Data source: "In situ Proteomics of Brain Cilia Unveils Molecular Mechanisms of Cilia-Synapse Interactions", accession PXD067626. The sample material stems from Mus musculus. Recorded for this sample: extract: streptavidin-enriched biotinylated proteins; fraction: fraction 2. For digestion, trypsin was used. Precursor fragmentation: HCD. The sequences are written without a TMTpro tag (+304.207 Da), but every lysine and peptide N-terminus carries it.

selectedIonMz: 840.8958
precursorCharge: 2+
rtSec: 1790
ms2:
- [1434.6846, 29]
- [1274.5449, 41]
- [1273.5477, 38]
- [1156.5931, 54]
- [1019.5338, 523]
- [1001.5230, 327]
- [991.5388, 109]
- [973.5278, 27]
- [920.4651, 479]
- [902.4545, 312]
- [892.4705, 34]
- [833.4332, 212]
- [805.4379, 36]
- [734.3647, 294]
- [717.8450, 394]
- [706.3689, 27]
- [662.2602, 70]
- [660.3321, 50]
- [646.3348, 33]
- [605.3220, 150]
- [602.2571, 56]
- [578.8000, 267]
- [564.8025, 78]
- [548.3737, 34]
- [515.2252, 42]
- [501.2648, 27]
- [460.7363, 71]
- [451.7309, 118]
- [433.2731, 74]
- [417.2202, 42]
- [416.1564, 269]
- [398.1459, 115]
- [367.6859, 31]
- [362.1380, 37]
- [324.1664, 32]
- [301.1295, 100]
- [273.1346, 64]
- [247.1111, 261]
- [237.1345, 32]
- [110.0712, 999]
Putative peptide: QGDEVSVHYDPM
Chance of being right: 0.99
Mods: only the fixed ones; Mass error: -0.9 ppm; Share of listed intensity explained: 88%; Cleavages seen: 9 of 11; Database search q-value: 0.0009; From protein: Methylcrotonoyl-CoA carboxylase subunit alpha, mitochondrial (Mccc1, Q99MR8); Location: 418-429; Cleavage: one end was not made by the enzyme
Peak annotations: 110.0712 [immonium H], 237.1345 [internal VH], 247.1111 [y2], 273.1346 [internal HY-28], 301.1295 [internal HY], 324.1664 [internal SVH], 362.1380 [y3], 416.1564 [internal HYD], 433.2731 [b1], 515.2252 [internal VHYD], 578.8000 [b8^2], 605.3220 [b3], 660.3321 [b9^2], 662.2602 [y5], 706.3689 [a4], 717.8450 [b10^2], 734.3647 [b4], 805.4379 [a5], 833.4332 [b5], 892.4705 [a6], 902.4545 [b6-18], 920.4651 [b6], 991.5388 [a7], 1001.5230 [b7-18], 1019.5338 [b7], 1156.5931 [b8], 1434.6846 [b10]